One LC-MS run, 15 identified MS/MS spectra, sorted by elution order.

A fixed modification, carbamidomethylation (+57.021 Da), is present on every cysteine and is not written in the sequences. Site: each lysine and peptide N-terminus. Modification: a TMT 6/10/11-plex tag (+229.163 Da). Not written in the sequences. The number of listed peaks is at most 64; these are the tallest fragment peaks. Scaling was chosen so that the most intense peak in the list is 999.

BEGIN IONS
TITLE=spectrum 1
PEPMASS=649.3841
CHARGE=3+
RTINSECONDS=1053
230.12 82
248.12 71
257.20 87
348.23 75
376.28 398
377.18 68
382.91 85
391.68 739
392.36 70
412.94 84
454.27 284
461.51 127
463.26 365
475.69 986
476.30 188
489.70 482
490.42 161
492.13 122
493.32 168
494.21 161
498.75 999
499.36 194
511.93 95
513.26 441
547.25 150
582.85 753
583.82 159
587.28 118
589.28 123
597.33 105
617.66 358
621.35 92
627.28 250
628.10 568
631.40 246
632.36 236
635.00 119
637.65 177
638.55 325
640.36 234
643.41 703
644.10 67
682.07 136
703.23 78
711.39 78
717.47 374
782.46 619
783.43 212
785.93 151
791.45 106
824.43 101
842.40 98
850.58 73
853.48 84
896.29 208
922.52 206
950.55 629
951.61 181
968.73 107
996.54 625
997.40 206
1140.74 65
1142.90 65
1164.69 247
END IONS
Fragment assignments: y(1) at 376.28, y(2) at 513.26, y(2)²⁺ at 257.20, y(5) at 782.46, y(5)²⁺ at 391.68, y(6) at 853.48, y(7) at 950.55, y(7)²⁺ at 475.69, y(10)²⁺ at 597.33, b(7) at 824.43, b(7)²⁺ at 412.94, b(8)²⁺ at 463.26, b(9) at 996.54, b(9)²⁺ at 498.75, b(10)²⁺ at 547.25, b(11) at 1164.69, b(11)²⁺ at 582.85, b(12)²⁺ at 631.40, b(13)²⁺ at 682.07, b(15)²⁺ at 785.93, b(8)-H2O²⁺ at 454.27, precursor-H2O³⁺ at 643.41, y(5) iso1 at 783.43, y(7) iso1 at 951.61, b(9) iso1 at 997.40
Leading candidate: RGAPAAATAPAPTAHK [very high, 99%]

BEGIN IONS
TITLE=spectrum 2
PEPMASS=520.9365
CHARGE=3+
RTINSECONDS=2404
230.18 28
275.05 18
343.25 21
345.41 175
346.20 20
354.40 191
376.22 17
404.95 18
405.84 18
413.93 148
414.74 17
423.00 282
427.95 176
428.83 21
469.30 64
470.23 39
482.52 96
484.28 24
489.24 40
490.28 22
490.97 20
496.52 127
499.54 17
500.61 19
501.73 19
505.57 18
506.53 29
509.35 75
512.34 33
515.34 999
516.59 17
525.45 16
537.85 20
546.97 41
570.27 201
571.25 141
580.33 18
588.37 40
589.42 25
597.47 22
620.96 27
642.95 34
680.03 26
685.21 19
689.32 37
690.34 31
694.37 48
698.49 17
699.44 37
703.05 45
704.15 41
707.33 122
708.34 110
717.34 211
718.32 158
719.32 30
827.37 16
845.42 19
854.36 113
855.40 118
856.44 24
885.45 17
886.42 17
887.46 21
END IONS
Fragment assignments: y(3) at 469.30, y(4) at 570.27, y(5) at 707.33, y(5)²⁺ at 354.40, y(6)²⁺ at 423.00, b(2) at 489.24, b(3) at 588.37, b(4) at 717.34, b(5) at 854.36, b(5)²⁺ at 427.95, b(6)²⁺ at 496.52, b(7)²⁺ at 546.97, b(4)-H2O at 699.44, y(6)-H2O²⁺ or b(8)³⁺ at 413.93, precursor-H2O³⁺ at 515.34
Leading candidate: VCVEHHTFFR [very high, 99%]

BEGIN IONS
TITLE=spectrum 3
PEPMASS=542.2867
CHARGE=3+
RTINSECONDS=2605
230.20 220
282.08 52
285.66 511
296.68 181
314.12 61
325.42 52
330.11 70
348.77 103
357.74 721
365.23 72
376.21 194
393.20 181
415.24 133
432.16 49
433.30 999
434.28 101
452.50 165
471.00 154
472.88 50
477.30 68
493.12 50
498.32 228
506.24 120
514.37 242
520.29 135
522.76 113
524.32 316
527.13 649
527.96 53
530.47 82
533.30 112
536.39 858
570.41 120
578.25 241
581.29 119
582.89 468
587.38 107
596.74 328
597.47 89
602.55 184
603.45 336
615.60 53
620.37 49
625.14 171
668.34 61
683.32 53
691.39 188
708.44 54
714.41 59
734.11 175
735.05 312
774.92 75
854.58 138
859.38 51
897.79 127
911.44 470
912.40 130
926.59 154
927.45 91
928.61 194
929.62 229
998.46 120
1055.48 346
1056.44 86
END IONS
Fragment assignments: y(1) at 376.21, y(2) at 433.30, y(3) at 570.41, y(3)²⁺ at 285.66, y(5) at 714.41, y(5)²⁺ at 357.74, y(8)²⁺ at 522.76, b(3) at 581.29, b(4) at 668.34, b(6) at 911.44, b(7) at 998.46, b(8) at 1055.48, y(6)²⁺ or y(2)-H2O at 415.24, b(9)²⁺ or y(9)²⁺ at 596.74, y(10)²⁺ or b(10)²⁺ at 625.14, precursor-H2O³⁺ at 536.39, b(6) iso1 at 912.40, b(8) iso1 at 1056.44
Leading candidate: FGFSQDSGHGK [very high, 99%]

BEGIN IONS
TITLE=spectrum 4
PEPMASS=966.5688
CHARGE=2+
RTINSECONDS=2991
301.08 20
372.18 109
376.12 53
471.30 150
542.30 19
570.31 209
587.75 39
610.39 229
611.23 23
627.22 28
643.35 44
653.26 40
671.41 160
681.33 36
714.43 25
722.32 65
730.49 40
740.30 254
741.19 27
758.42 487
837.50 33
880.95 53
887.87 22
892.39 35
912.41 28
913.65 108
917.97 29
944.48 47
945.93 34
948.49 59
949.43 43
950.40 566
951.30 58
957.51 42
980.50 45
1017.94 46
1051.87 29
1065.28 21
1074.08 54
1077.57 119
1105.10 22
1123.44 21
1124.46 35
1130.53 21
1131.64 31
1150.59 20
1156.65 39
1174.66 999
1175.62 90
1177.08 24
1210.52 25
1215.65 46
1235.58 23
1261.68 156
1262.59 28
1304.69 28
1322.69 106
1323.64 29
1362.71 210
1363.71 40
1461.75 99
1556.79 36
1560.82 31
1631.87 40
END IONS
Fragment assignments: y(1) at 376.12, y(3) at 610.39, y(4) at 681.33, y(7) at 980.50, y(8) at 1077.57, y(9) at 1174.66, y(9)²⁺ at 587.75, y(10) at 1261.68, y(11) at 1362.71, y(12) at 1461.75, y(13) at 1560.82, y(14) at 1631.87, b(1) at 301.08, b(2) at 372.18, b(3) at 471.30, b(4) at 570.31, b(5) at 671.41, b(6) at 758.42, b(10) at 1150.59, b(12) at 1322.69, b(14) at 1556.79, y(9)-H2O at 1156.65, b(6)-H2O at 740.30, b(7)-H2O at 837.50, b(12)-H2O at 1304.69, a(4) at 542.30, a(5) at 643.35, a(6) at 730.49, precursor-H2O²⁺ at 957.51, y(3) iso1 at 611.23, b(6)-H2O iso1 at 741.19, y(9) iso1 at 1175.62, y(10) iso1 at 1262.59, b(12) iso1 at 1323.64, y(11) iso1 at 1363.71
Leading candidate: AAVVTSPPPTTAPHK [very high, 99%]

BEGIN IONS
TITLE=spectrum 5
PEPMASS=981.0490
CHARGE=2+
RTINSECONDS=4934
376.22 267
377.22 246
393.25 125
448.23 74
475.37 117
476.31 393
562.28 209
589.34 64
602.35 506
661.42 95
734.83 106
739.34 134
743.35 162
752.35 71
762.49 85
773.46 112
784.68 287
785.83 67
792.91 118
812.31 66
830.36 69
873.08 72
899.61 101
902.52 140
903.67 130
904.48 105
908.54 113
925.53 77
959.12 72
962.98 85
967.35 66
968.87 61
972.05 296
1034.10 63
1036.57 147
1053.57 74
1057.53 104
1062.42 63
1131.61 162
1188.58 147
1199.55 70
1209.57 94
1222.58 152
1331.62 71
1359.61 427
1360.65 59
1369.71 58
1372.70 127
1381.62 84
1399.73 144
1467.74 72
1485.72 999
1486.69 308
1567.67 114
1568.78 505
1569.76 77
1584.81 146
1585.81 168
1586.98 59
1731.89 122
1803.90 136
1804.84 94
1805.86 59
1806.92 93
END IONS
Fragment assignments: y(1) at 376.22, y(2) at 475.37, y(3) at 562.28, y(4) at 661.42, y(5) at 762.49, y(6) at 899.61, y(8) at 1057.53, y(9) at 1188.58, y(12) at 1485.72, y(12)²⁺ at 743.35, y(13) at 1584.81, y(13)²⁺ at 792.91, b(1) at 377.22, b(2) at 476.31, b(5) at 773.46, b(6) at 904.48, b(8) at 1062.42, b(9) at 1199.55, b(11) at 1399.73, b(13) at 1585.81, y(12)-H2O at 1467.74, b(11)-H2O at 1381.62, b(13)-H2O at 1567.67, a(2) at 448.23, precursor-H2O²⁺ at 972.05, b(13) iso1 at 1586.98
Leading candidate: FVPAEMGTHTVSVK [very high, 99%]

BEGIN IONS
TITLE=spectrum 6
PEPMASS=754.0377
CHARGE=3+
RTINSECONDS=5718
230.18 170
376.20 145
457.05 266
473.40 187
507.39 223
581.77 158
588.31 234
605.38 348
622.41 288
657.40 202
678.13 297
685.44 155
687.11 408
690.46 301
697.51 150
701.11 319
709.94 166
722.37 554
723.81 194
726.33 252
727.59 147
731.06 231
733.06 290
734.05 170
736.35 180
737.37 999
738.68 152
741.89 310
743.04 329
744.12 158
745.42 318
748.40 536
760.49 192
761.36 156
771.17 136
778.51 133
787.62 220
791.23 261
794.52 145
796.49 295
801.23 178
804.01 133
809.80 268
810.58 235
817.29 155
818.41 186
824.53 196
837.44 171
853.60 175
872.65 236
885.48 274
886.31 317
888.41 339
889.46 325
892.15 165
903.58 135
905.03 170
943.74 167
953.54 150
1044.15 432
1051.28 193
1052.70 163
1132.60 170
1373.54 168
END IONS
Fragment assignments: y(5) at 588.31, y(6)²⁺ at 376.20, y(9)²⁺ at 581.77, y(12)²⁺ at 722.37, b(3) at 657.40, b(4) at 817.29, b(12)²⁺ at 872.65, y(11)²⁺ or b(9)²⁺ at 687.11, y(7) or b(5) at 888.41, precursor-H2O³⁺ at 748.40
Leading candidate: QWLCAPLCNHYAINDR [high, 90%]

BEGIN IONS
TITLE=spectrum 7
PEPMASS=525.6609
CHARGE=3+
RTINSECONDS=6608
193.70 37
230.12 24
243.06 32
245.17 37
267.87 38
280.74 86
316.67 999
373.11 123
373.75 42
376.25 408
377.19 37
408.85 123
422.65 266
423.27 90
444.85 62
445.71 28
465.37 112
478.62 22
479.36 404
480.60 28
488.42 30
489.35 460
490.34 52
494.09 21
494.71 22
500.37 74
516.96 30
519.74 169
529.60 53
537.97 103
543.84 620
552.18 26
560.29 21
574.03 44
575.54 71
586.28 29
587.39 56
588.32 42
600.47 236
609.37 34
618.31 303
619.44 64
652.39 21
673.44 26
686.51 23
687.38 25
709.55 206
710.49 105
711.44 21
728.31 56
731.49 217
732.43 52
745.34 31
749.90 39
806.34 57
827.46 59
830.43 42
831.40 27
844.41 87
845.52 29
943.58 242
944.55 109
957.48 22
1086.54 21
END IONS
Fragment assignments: y(1) at 376.25, y(2) at 489.35, y(2)²⁺ at 245.17, y(3) at 618.31, y(4) at 731.49, y(5) at 830.43, y(6) at 943.58, b(1)²⁺ at 193.70, b(3)²⁺ at 316.67, b(4) at 745.34, b(4)²⁺ at 373.11, b(5) at 844.41, b(5)²⁺ at 422.65, b(6) at 957.48, b(6)²⁺ at 479.36, b(7) at 1086.54, b(7)²⁺ at 543.84, b(8)²⁺ at 600.47, b(4)-NH3 at 728.31, b(5)-NH3 at 827.46, precursor-H2O³⁺ at 519.74, y(1) iso1 at 377.19, y(2) iso1 at 490.34, y(3) iso1 at 619.44, y(4) iso1 at 732.43, y(5) iso1 at 831.40, b(5) iso1 at 845.52, y(6) iso1 at 944.55
Leading candidate: RMDLVLELK [very high, 99%]

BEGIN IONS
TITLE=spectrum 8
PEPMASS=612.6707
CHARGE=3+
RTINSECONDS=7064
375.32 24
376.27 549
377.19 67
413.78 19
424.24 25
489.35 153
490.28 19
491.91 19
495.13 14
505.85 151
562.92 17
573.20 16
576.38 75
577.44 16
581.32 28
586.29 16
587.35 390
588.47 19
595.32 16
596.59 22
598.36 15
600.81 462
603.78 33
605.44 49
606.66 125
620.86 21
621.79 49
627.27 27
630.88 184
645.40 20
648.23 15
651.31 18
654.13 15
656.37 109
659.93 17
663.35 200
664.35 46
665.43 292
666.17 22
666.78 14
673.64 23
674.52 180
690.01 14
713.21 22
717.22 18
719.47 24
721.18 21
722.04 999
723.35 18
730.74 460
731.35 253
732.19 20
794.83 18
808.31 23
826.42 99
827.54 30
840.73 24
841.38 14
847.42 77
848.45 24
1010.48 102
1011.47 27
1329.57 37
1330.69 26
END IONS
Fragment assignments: y(1) at 376.27, y(2) at 489.35, y(3) at 576.38, y(4) at 663.35, y(5) at 826.42, b(3) at 605.44, b(4) at 719.47, b(5) at 847.42, b(5)²⁺ at 424.24, b(6) at 1010.48, b(6)²⁺ at 505.85, b(8)²⁺ at 630.88, b(9)²⁺ at 674.52, b(10)²⁺ at 730.74, b(8)-H2O²⁺ at 621.79, b(9)-H2O at 1329.57, b(9)-H2O²⁺ at 665.43, b(10)-H2O²⁺ at 722.04, b(7)²⁺ or b(3)-H2O at 587.35, precursor-H2O³⁺ at 606.66, y(1) iso1 at 377.19, y(2) iso1 at 490.28, y(3) iso1 at 577.44, y(4) iso1 at 664.35, y(5) iso1 at 827.54, b(5) iso1 at 848.45, b(6) iso1 at 1011.47, b(9)-H2O iso1 at 1330.69
Leading candidate: DFINQYYSSIK [very high, 99%]

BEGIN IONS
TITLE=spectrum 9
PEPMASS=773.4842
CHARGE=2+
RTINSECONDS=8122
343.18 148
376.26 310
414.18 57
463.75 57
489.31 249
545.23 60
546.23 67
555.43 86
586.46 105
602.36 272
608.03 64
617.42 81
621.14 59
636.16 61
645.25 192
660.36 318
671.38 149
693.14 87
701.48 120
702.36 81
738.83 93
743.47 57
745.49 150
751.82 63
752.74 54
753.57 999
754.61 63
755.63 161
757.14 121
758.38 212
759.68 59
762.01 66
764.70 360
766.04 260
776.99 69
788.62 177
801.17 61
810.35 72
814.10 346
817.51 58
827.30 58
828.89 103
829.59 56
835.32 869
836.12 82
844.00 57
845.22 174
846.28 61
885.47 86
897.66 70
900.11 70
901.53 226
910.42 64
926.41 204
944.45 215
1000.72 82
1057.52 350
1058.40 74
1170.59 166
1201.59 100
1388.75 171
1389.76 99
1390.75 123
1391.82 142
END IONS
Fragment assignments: y(1) at 376.26, y(2) at 489.31, y(3) at 602.36, y(4) at 701.48, y(6) at 901.53, y(7) at 1000.72, y(9) at 1201.59, b(3) at 546.23, b(4) at 645.25, b(5) at 758.38, b(7) at 944.45, b(8) at 1057.52, b(9) at 1170.59, b(2)-H2O at 414.18, b(6)-H2O at 827.30, b(7)-H2O at 926.41, precursor-H2O²⁺ at 764.70, b(8) iso1 at 1058.40
Leading candidate: DSNVLSVIIK [very high, 99%]

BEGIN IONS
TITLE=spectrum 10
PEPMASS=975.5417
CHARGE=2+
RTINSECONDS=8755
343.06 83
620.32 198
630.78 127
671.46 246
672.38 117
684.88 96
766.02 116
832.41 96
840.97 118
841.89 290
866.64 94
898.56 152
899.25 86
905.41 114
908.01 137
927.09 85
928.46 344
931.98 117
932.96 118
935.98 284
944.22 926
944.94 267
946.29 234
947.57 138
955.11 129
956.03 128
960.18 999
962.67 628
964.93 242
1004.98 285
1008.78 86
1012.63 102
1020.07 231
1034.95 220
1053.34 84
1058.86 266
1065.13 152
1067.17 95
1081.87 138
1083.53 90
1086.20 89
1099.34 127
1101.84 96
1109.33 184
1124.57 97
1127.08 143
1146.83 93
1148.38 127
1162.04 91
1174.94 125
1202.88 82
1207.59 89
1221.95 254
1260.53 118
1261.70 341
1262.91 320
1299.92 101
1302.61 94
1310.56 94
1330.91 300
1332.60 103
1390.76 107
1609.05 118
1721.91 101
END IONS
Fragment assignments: y(3) at 620.32, y(5) at 832.41, y(8) at 1146.83, b(10) at 1330.91, y(10)-NH3 at 1390.76
Leading candidate: ILSNFAENPDMLK [high, 90%]

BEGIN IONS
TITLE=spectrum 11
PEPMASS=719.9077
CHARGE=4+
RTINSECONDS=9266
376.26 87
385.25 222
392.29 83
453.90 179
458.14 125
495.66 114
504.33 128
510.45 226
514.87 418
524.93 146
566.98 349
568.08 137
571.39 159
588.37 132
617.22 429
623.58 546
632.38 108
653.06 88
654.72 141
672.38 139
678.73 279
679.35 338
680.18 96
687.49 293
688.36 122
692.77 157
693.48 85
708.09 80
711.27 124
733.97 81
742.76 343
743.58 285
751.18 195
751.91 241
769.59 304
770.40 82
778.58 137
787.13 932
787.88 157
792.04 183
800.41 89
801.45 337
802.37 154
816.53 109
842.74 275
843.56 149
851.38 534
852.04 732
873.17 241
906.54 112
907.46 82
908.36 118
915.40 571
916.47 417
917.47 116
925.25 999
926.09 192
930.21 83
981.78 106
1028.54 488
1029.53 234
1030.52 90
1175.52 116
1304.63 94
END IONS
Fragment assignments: y(1) at 376.26, y(2) at 504.33, y(3) at 632.38, y(4)²⁺ at 385.25, y(5) at 906.54, y(5)²⁺ at 453.90, y(6)²⁺ at 510.45, y(7)²⁺ at 566.98, y(8)²⁺ at 623.58, y(11)²⁺ at 787.13, y(12)²⁺ at 851.38, y(13)²⁺ at 925.25, y(13)³⁺ at 617.22, y(14)²⁺ at 981.78, b(3) at 571.39, b(4) at 672.38, b(5) at 801.45, b(6) at 915.40, b(7) at 1028.54, b(8) at 1175.52, b(9) at 1304.63, b(12)²⁺ at 816.53, b(13)²⁺ at 873.17, b(18)³⁺ at 792.04, b(10)-H2O²⁺ at 679.35, y(4) or y(17)³⁺ at 769.59, b(5) iso1 at 802.37, y(5) iso1 at 907.46, b(6) iso1 at 916.47, b(7) iso1 at 1029.53
Leading candidate: ILDTENLFEAQQLLLHHQQK [very high, 99%]

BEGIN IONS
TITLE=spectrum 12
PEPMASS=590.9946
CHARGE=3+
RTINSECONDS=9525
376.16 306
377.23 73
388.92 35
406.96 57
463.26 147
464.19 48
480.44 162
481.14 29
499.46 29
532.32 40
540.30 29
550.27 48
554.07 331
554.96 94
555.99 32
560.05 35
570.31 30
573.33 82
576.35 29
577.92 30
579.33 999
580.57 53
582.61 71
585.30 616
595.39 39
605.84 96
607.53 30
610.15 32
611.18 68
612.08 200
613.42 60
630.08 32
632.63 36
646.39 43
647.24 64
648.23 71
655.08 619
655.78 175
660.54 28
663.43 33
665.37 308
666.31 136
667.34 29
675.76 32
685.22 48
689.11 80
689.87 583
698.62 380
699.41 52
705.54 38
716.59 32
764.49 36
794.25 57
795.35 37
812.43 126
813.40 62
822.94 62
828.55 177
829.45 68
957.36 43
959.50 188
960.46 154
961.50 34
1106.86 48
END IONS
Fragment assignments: y(1) at 376.16, y(2) at 463.26, y(3) at 550.27, y(4) at 665.37, y(5) at 812.43, b(6) at 828.55, b(7) at 959.50, b(7)²⁺ at 480.44, b(8)²⁺ at 554.07, b(10)²⁺ at 655.08, b(11)²⁺ at 698.62, y(3)-H2O at 532.32, precursor-H2O³⁺ at 585.30, y(1) iso1 at 377.23, y(2) iso1 at 464.19, y(4) iso1 at 666.31, y(5) iso1 at 813.40, b(6) iso1 at 829.45
Leading candidate: VLGITDMFDSSK [very high, 99%]

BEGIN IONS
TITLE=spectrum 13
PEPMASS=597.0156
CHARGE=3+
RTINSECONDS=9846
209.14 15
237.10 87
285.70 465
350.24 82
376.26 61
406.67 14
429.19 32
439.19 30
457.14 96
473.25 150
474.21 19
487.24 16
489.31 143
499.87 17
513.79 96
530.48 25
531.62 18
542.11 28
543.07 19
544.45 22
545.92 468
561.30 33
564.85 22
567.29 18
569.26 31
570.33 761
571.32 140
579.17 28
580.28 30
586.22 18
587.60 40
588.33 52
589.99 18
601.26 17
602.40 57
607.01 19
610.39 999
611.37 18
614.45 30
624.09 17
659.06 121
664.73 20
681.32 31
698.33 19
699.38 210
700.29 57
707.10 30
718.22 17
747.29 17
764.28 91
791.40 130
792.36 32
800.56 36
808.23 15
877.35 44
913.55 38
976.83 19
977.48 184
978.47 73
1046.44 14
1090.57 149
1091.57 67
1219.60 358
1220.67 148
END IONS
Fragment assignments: y(1) at 376.26, y(2) at 473.25, y(2)²⁺ at 237.10, y(3) at 570.33, y(3)²⁺ at 285.70, y(4) at 699.38, y(4)²⁺ at 350.24, b(3) at 561.30, b(5) at 791.40, b(6) at 977.48, b(6)²⁺ at 489.31, b(7) at 1090.57, b(7)²⁺ at 545.92, b(8) at 1219.60, b(8)²⁺ at 610.39, b(9)²⁺ at 659.06, y(4)-H2O at 681.32, y(2) iso1 at 474.21, y(3) iso1 at 571.32, y(4) iso1 at 700.29, b(5) iso1 at 792.36, b(6) iso1 at 978.47, b(7) iso1 at 1091.57, b(8) iso1 at 1220.67
Leading candidate: IAFTEWIEPPK [very high, 99%]

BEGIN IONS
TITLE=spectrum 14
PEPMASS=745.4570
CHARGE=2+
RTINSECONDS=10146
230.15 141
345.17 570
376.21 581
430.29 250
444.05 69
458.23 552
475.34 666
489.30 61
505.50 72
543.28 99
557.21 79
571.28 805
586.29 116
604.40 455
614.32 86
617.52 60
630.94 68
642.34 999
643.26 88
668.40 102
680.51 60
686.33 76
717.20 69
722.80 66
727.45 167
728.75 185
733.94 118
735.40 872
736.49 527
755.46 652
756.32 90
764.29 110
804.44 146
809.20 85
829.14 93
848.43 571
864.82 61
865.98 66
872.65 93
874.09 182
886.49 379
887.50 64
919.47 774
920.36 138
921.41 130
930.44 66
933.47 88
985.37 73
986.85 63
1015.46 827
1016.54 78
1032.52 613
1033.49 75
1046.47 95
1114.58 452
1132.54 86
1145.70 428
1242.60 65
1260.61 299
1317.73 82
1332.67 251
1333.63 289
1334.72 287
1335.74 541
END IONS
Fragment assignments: y(1) at 376.21, y(2) at 475.34, y(3) at 604.40, y(4) at 735.40, y(5) at 848.43, y(6) at 919.47, y(7) at 1032.52, y(8) at 1145.70, b(1) at 345.17, b(2) at 458.23, b(3) at 571.28, b(4) at 642.34, b(5) at 755.46, b(6) at 886.49, b(7) at 1015.46, b(8) at 1114.58, y(3)-H2O at 586.29, a(2) at 430.29, a(3) at 543.28, a(4) at 614.32, a(5) at 727.45, b(4) iso1 at 643.26, b(5) iso1 at 756.32, b(6) iso1 at 887.50, y(6) iso1 at 920.36, b(7) iso1 at 1016.54, y(7) iso1 at 1033.49
Leading candidate: DILALMEVK [very high, 99%]

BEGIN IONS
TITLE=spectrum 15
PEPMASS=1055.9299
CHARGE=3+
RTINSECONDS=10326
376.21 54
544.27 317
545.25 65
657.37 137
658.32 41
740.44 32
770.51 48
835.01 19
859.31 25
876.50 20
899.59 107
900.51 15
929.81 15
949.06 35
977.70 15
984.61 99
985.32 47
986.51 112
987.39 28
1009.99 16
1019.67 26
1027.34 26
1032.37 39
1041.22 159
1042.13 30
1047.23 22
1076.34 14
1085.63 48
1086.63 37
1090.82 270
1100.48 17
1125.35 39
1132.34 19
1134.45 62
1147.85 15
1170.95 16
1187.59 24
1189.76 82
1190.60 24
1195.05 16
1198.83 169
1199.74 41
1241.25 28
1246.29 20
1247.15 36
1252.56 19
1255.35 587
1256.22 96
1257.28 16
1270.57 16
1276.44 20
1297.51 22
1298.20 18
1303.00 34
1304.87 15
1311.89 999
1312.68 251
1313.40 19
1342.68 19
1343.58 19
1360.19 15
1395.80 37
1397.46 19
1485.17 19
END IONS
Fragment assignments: y(1) at 376.21, y(3) at 544.27, y(4) at 657.37, y(5) at 770.51, y(6) at 899.59, y(7) at 986.51, y(8) at 1085.63, b(6) at 859.31, b(10) at 1342.68, b(15)²⁺ at 949.06, b(16)²⁺ at 984.61, b(17)²⁺ at 1041.22, b(18)²⁺ at 1090.82, b(21)²⁺ at 1255.35, b(22)²⁺ at 1311.89, b(20)-H2O²⁺ at 1189.76, b(20)²⁺ or y(9) at 1198.83, y(3) iso1 at 545.25, y(4) iso1 at 658.32, y(6) iso1 at 900.51, y(7) iso1 at 987.39, y(8) iso1 at 1086.63, b(10) iso1 at 1343.58
Leading candidate: EQALSTLQLEHTSTQALVSELLPAK [very high, 99%]

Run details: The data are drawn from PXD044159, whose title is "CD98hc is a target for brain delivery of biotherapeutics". Species sampled: Homo sapiens. The digest was prepared with trypsin. MS2 spectra: CID, acquired on Orbitrap Fusion. Fragment tolerance: 0.5 m/z.